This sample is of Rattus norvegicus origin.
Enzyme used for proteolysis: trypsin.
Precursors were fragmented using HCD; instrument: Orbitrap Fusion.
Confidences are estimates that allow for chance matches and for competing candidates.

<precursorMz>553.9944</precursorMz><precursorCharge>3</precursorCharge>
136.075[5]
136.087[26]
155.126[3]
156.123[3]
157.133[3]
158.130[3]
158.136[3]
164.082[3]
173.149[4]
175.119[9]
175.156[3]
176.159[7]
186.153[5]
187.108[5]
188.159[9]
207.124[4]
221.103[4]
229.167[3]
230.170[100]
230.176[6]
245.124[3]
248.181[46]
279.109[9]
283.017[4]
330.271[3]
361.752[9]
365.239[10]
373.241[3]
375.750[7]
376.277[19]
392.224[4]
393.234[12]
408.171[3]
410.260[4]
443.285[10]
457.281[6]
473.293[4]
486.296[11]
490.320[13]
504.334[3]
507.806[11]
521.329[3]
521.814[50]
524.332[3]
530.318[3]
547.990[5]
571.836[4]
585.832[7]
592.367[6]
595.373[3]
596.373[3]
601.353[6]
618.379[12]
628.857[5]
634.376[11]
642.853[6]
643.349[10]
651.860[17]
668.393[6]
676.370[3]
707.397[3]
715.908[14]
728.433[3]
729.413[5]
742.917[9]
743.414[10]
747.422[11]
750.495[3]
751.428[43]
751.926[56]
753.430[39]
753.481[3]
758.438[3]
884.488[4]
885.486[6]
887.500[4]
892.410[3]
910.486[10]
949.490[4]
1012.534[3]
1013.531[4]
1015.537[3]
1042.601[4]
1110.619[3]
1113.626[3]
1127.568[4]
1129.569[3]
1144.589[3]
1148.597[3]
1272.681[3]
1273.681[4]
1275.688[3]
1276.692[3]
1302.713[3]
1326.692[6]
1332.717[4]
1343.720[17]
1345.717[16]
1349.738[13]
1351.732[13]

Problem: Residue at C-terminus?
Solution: Lysine, written K.

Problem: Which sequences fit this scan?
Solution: (+229.16)-YK(+229.16)YEQNK(+229.16) (firm)

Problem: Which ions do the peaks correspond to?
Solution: Imm-Y at 136.075 | whole tag at 230.170 | a1 at 365.239 | b2++ at 375.750 | y1 at 376.277 | b1 at 393.234 | b3++ at 457.281 | y2-NH3 at 473.293 | y2 at 490.320 | p-H2O+++ at 547.990 | b5++ at 585.832 | y3-NH3 at 601.353 | y3 at 618.379 | y6++ at 634.376 | b6++ at 642.853 | b6++ 13C at 643.349 | y4-H2O at 729.413 | y4 at 747.422 | b2 at 750.495 | y5 at 910.486 | b4 at 1042.601

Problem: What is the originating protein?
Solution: Guanine nucleotide-binding protein subunit alpha-11 (Gna11, Q9JID2), residues 101 to 107.

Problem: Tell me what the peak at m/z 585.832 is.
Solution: m/z 585.832 corresponds to b5++, i.e. the first 5 residues (YKYEQ), charge 2+.

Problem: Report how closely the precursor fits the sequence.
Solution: m/z (calc) = 553.9940; error = +0.8 ppm.

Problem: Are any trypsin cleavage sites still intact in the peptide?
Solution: 1: after K2.